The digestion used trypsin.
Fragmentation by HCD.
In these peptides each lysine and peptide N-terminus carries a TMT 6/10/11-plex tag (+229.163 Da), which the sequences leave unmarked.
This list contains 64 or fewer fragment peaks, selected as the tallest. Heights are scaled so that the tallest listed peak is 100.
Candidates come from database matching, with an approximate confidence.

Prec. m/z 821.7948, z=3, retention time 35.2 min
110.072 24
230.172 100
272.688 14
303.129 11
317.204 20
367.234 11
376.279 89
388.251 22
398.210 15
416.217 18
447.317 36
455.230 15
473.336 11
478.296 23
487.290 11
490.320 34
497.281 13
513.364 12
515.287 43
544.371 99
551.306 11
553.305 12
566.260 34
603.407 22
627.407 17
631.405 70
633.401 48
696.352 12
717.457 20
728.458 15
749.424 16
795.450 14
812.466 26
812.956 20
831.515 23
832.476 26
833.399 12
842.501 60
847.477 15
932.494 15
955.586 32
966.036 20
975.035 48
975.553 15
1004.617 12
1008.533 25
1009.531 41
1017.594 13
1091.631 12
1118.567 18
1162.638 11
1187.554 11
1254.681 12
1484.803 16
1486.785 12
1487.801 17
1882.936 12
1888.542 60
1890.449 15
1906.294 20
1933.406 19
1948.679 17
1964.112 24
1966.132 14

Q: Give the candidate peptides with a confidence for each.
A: AVINTNIM(ox)SLTTQNNLNK [99%]

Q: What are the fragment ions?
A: 230.172 -> tag ion, 376.279 -> y1, 490.320 -> y2, 513.364 -> b3, 603.407 -> y3, 627.407 -> b4, 717.457 -> y4, 728.458 -> b5, 842.501 -> b6, 955.586 -> b7, 1487.801 -> b12-NH3

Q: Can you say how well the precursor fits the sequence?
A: From the calculated m/z, 821.7929, an error of +2.3 ppm follows.

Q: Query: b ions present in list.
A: b3, b4, b5, b6 and b7.